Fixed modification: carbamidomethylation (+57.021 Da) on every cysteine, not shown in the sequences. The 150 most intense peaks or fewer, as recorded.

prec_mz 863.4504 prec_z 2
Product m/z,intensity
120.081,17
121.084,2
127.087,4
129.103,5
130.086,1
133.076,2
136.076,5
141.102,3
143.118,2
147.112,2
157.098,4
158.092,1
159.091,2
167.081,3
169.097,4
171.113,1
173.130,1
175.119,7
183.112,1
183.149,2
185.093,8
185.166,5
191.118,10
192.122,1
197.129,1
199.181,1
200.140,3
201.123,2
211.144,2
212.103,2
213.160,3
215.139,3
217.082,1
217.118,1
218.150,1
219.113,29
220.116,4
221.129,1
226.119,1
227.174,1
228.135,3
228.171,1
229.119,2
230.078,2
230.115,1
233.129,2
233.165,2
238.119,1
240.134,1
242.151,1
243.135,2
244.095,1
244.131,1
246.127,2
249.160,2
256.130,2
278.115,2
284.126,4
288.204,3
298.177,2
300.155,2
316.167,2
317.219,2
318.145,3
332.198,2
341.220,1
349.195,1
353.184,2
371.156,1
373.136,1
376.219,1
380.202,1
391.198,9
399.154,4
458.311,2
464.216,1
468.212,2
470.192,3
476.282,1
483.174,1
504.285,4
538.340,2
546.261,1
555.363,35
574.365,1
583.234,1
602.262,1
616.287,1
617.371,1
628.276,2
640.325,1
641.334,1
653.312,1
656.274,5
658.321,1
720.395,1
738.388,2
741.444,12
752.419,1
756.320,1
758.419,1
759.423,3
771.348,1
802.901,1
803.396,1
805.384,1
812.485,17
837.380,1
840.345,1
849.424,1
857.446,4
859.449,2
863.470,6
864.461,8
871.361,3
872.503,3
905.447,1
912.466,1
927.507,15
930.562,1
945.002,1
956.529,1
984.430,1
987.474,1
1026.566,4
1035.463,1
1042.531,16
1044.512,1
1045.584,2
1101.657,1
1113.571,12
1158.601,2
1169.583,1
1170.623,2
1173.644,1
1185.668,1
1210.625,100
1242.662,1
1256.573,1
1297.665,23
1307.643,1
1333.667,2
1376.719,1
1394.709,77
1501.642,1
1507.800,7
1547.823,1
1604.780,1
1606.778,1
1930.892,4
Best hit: FALPSPADDAWPGLIR
Probability correct: 99%
Calculated monoisotopic mass: 1724.8886 Da
Mass error: -1.4 ppm
Share of listed intensity explained: 71%
Cleavages seen: 13 of 15
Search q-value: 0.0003
Organism: Enterobacter cloacae
Fragment annotation: {"1210.63": "y11+", "1394.71": "y13+", "555.36": "y5+", "219.11": "b2+", "1297.67": "y12+", "812.49": "y7+", "120.08": "imm(F)", "1042.53": "y9+", "927.51": "y8+", "1113.57": "y10+", "741.44": "y6+", "191.12": "a2+", "185.09": "internal PS", "1507.80": "y14+", "175.12": "y1+", "656.27": "internal PADDAW", "157.10": "internal PS-CO", "399.15": "internal PADD", "169.10": "internal PA", "284.13": "internal PAD", "220.12": "b2+ 13C", "288.20": "y2+", "470.19": "internal PADDA", "141.10": "internal PA-CO", "167.08": "internal PS-H2O", "332.20": "b3+", "183.15": "internal LP-CO", "353.18": "internal PSPA", "256.13": "internal SPA", "159.09": "imm(W)", "121.08": "imm(F) 13C", "143.12": "internal GL-CO", "298.18": "internal LPS", "468.21": "internal PSPAD", "538.34": "y5-NH3+", "211.14": "internal LP", "458.31": "y4+", "171.11": "internal GL", "227.17": "internal LI", "199.18": "internal LI-CO", "640.33": "y12-H2O++", "238.12": "internal SPA-H2O", "583.23": "internal PSPADD", "158.09": "y1-NH3+", "192.12": "a2+ 13C", "373.14": "internal ADDA", "371.16": "internal SPAD"}

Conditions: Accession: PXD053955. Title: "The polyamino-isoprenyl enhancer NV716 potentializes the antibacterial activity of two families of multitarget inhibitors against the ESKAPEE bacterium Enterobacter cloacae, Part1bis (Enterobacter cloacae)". Sample origin: Enterobacter cloacae. Experimental condition: strain: ATCC 23355; material: cell lysate; extract: streptavidin enrichment of click-labelled proteins. The digesting enzyme was trypsin. Source instrument: Q Exactive Plus. Where isotope peaks gave a fragment's charge, it was converted to its singly charged m/z.